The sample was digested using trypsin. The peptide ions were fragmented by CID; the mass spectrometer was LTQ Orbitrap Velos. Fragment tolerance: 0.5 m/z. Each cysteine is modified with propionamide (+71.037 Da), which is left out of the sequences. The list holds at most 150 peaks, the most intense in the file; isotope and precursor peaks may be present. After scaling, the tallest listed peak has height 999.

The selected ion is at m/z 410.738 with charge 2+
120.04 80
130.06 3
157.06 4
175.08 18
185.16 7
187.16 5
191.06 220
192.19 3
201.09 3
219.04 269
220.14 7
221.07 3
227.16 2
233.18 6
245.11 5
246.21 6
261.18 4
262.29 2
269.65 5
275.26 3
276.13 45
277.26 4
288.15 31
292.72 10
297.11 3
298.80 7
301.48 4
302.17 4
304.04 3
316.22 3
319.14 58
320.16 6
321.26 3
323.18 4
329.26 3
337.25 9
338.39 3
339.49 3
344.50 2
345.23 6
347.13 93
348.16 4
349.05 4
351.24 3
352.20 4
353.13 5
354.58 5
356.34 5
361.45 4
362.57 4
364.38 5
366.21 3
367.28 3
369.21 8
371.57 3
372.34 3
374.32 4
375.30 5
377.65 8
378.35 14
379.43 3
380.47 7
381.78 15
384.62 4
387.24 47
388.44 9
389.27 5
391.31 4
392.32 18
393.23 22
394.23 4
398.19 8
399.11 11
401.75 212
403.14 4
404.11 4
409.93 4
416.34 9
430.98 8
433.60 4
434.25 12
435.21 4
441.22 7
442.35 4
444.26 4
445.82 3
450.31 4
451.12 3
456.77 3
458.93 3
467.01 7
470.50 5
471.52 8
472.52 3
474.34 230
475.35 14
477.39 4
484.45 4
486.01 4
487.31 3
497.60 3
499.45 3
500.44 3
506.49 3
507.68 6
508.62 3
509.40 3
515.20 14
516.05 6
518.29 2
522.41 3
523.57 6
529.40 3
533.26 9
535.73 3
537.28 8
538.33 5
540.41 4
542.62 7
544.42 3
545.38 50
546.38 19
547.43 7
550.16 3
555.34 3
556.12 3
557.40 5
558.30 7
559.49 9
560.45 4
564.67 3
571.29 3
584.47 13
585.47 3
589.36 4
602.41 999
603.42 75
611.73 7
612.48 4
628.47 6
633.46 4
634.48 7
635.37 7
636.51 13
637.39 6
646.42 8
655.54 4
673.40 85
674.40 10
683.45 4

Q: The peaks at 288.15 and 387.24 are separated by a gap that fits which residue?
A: That is a gap of 99.09, so it matches valine (V) (residue mass 99.07).

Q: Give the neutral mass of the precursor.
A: From (m/z − 1.00728) × 2 we get 819.461 Da.

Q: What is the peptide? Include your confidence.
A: FAGASVLR (0.99)

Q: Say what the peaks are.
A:
- 191.06: a2
- 219.04: b2
- 276.13: b3
- 288.15: y2
- 319.14: a4
- 347.13: b4
- 387.24: y3
- 401.75: precursor-18^2
- 474.34: y4
- 475.35: y4 M+1
- 545.38: y5
- 546.38: y5 M+1
- 602.41: y6
- 603.42: y6 M+1
- 673.40: y7
- 674.40: y7 M+1